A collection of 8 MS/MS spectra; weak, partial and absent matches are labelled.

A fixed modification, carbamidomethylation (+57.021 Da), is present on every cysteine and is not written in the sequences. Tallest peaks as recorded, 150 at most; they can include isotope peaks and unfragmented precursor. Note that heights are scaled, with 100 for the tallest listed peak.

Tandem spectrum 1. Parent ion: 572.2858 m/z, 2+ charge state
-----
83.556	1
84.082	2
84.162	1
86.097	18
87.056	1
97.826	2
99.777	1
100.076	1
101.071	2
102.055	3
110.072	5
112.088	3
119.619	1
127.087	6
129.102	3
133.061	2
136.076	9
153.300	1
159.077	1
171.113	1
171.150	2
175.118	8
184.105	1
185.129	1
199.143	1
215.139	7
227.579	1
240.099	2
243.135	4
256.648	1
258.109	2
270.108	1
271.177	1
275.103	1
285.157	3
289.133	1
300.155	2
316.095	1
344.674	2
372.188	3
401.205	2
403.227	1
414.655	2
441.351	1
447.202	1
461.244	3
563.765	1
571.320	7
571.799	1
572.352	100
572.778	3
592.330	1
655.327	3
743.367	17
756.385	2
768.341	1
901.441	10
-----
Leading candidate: LEGTPEAAEAR
Estimated probability: 90%
Alternatives: none found
PTMs: none; Share of listed intensity explained: 30%; Order not fixed by the main ion series: L1-E2, P5-A10
Fragment annotation: 86.097 imm(L/I), 102.055 imm(E), 112.088 imm(R-NH3), 159.077 internal GT, 175.118 y1, 215.139 a2, 243.135 b2, 300.155 b3, 372.188 y7++, 401.205 b4, 563.765 prec-NH3++, 743.367 y7, 901.441 y9

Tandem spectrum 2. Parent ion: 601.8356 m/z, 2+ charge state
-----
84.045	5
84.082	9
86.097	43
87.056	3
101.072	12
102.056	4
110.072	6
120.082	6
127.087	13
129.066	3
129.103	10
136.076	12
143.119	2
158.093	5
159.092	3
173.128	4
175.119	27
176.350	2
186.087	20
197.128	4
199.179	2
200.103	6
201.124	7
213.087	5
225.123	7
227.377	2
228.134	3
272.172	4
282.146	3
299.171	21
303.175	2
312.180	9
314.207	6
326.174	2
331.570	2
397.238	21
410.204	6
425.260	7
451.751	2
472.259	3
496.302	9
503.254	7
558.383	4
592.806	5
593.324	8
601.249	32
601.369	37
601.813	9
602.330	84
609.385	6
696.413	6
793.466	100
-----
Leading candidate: [Gln->pyro-Glu]-QLGQPSLAIHR
Estimated probability: 99%
Alternatives: none found
PTMs: cyclisation to pyroglutamate on the N-terminus; Share of listed intensity explained: 54%; Order not fixed by the main ion series: Q1-L2
Fragment annotation: 84.045 a1, 86.097 imm(L/I), 101.072 imm(Q), 110.072 imm(H), 158.093 y1-NH3, 173.128 internal SL-CO, 175.119 y1, 186.087 internal GQ, 197.128 a2, 201.124 internal SL, 225.123 b2, 282.146 b3, 299.171 internal LGQ, 312.180 y2, 397.238 y7++, 410.204 b4, 425.260 y3, 496.302 y4, 593.324 prec-NH3++, 609.385 y5, 696.413 y6, 793.466 y7

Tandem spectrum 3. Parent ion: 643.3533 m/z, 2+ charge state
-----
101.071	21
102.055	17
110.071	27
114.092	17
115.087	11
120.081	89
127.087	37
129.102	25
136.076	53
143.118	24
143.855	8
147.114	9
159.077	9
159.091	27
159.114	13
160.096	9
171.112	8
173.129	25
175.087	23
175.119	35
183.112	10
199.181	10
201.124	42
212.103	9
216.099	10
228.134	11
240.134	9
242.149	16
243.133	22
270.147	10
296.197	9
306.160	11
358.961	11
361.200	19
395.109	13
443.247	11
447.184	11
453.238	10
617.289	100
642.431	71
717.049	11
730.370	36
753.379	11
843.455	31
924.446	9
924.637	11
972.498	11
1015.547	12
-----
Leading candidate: LSLELLPESER
Estimated probability: 99%
Alternatives: none found
PTMs: none; Share of listed intensity explained: 32%; Order not fixed by the main ion series: L1-S2, P7-E10
Fragment annotation: 102.055 imm(E), 173.129 a2, 175.119 y1, 183.112 b2-H2O, 201.124 b2, 296.197 b3-H2O, 443.247 b4, 617.289 y5, 730.370 y6, 843.455 y7, 972.498 y8

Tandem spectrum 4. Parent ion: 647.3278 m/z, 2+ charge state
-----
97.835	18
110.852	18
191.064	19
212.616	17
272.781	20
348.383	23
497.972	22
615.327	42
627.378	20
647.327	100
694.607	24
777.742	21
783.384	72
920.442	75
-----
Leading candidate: ILM[Oxidation]HGGGAHTAGR
Estimated probability: 30%
Alternatives: IIM[Oxidation]HGGGAHTAGR, probability 30%
Fragment annotation (top candidate): 615.327 prec-CH4SO++, 647.327 prec++, 783.384 y9, 920.442 y10

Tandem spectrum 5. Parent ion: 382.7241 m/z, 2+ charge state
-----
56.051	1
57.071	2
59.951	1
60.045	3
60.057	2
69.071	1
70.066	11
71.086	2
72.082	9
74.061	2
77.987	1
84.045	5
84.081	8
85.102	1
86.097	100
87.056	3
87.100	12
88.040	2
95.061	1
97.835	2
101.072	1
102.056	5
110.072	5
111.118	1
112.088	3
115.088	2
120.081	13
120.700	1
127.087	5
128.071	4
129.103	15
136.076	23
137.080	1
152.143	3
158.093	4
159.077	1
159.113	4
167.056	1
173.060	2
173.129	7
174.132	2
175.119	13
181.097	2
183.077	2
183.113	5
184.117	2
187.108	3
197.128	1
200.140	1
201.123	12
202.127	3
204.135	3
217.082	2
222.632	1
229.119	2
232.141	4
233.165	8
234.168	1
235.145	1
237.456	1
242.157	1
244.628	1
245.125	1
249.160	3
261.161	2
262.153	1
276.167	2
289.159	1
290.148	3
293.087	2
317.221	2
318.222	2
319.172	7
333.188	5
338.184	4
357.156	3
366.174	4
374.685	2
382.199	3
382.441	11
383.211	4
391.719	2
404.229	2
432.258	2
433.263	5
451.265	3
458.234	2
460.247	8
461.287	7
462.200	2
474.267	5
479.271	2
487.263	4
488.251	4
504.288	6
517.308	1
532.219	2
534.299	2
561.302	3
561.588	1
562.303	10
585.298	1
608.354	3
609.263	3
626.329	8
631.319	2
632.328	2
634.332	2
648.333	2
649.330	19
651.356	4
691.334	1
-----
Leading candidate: LFKGSGR
Estimated probability: 90%
Alternatives: none found
PTMs: none; Share of listed intensity explained: 37%; From protein: DNA 3'-5' helicase (uvrD_2, A0A9P1R8J4); Order not fixed by the main ion series: K3-G4
Fragment annotation: 60.045 imm(S), 84.081 imm(K-NH3), 86.097 imm(L/I), 87.100 imm(L/I) isotope, 112.088 imm(R-NH3), 120.081 imm(F), 158.093 y1-NH3, 175.119 y1, 232.141 y2, 233.165 a2, 234.168 a2 isotope, 261.161 b2, 319.172 y3, 487.263 y5-NH3, 504.288 y5, 634.332 y6-NH3, 651.356 y6

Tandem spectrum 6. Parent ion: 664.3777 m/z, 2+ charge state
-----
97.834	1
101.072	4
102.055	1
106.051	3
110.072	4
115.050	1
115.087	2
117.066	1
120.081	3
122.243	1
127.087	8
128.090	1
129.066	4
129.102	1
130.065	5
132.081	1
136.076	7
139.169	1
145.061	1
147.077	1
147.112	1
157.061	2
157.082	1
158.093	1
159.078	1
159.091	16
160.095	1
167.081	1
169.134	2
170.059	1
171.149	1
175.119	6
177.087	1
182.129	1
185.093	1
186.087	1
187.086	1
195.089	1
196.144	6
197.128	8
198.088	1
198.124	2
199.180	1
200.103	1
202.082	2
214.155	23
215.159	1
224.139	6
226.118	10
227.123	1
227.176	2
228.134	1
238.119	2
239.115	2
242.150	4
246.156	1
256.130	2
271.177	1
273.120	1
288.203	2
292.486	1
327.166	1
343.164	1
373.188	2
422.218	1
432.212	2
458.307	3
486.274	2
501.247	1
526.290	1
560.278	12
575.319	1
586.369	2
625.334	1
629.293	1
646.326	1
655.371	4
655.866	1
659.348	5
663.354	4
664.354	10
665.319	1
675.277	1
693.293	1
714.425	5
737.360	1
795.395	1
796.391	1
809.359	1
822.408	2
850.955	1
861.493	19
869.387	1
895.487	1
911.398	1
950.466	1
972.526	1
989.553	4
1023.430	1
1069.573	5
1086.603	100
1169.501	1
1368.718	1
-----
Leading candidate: QIPQFQQGILR
Estimated probability: 99%
Alternatives: none found
PTMs: none; Share of listed intensity explained: 58%; From protein: Apolipoprotein N-acyltransferase (lnt, Q9ZI86); Order not fixed by the main ion series: Q1-I2, G8-I9
Fragment annotation: 101.072 a1, 120.081 imm(F), 158.093 y1-NH3, 175.119 y1, 186.087 internal QG, 198.124 internal PQ-CO, 199.180 internal IL-CO, 214.155 a2, 215.159 a2 isotope, 224.139 b2-H2O, 226.118 internal PQ, 227.123 internal PQ isotope, 227.176 internal IL, 242.150 b2, 271.177 y2-NH3, 288.203 y2, 373.188 internal PQF, 458.307 y4, 486.274 internal IPQF, 501.247 internal PQFQ, 586.369 y5, 655.371 prec-H2O++, 714.425 y6, 861.493 y7, 972.526 y8-NH3, 989.553 y8, 1069.573 y9-NH3, 1086.603 y9

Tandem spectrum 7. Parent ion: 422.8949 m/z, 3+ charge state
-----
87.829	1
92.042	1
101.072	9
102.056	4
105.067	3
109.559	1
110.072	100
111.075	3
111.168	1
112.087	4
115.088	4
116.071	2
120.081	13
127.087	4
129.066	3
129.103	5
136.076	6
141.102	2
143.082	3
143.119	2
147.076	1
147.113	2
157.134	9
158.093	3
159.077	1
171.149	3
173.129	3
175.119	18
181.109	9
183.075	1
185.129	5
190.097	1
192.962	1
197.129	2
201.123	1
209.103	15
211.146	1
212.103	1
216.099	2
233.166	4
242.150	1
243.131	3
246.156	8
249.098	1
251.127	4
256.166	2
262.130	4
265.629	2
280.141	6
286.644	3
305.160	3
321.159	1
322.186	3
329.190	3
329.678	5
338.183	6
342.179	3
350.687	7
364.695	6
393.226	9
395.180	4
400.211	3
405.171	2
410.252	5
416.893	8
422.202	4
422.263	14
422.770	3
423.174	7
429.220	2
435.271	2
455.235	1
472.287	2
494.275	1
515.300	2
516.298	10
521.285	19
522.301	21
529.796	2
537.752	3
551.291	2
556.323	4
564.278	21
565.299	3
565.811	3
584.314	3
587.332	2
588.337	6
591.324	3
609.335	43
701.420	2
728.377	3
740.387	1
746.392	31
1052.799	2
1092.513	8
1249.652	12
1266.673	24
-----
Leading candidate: HAALQHSSLFR
Estimated probability: 99%
Alternatives: none found
PTMs: none; Share of listed intensity explained: 64%; From protein: Probable malate:quinone oxidoreductase 1 (mqo1, Q9HYF4); Order not fixed by the main ion series: none
Fragment annotation: 101.072 imm(Q), 110.072 imm(H), 111.075 imm(H) isotope, 112.087 imm(R-NH3), 115.088 internal AA-CO, 120.081 imm(F), 143.082 internal AA, 157.134 internal AL-CO, 158.093 y1-NH3, 173.129 internal SL-CO, 175.119 y1, 181.109 a2, 185.129 internal AL, 201.123 internal SL, 209.103 b2, 242.150 internal LQ, 256.166 internal AAL, 262.130 b3-H2O, 280.141 b3, 305.160 y2-NH3, 321.159 b6-NH3++, 322.186 y2, 329.678 b6++, 364.695 y6-H2O++, 393.226 b4, 416.893 prec-H2O+++, 429.220 y7-NH3++, 435.271 y3, 494.275 y8++, 521.285 b5, 522.301 y4, 529.796 y9++, 565.299 y10++, 591.324 y5-H2O, 609.335 y5, 728.377 y6-H2O, 746.392 y6, 1266.673 prec

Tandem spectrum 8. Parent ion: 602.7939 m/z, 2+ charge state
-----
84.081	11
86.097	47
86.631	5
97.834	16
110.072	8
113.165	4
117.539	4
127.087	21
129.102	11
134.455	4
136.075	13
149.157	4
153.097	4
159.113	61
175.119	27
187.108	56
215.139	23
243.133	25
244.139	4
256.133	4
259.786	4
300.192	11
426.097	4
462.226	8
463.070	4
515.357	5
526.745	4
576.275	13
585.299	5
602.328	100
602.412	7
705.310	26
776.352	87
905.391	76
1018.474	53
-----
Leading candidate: SVLEAENSAER
Estimated probability: 99%
Alternatives: none found
PTMs: none; Share of listed intensity explained: 68%; From protein: Small ribosomal subunit protein bS1 (rpsA, Q9HZ71); Order not fixed by the main ion series: S1-V2, S8-E10
Fragment annotation: 86.097 imm(L/I), 159.113 a2, 175.119 y1, 187.108 b2, 215.139 internal LE-CO, 243.133 internal LE, 244.139 internal LE isotope, 300.192 b3, 462.226 y4, 576.275 y5, 705.310 y6, 776.352 y7, 905.391 y8, 1018.474 y9

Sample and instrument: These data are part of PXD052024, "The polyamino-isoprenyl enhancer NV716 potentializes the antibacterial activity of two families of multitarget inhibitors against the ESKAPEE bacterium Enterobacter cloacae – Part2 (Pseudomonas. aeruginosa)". Source species: Pseudomonas aeruginosa BWHPSA046. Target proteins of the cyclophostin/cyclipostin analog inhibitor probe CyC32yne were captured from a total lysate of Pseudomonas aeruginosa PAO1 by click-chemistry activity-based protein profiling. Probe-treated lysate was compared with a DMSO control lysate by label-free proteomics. Lysate (1 mg/mL) incubated with CyC32yne 200 µM or DMSO overnight; click reaction with desthiobiotin-PEG3-azide; acetone precipitation; streptavidin enrichment; in-gel trypsin digestion; nanoLC-MS/MS on Q Exactive Plus (HCD). The sample was digested using trypsin. The mass spectrometer was Q Exactive Plus. Note that fragments of known charge are reported as if singly charged.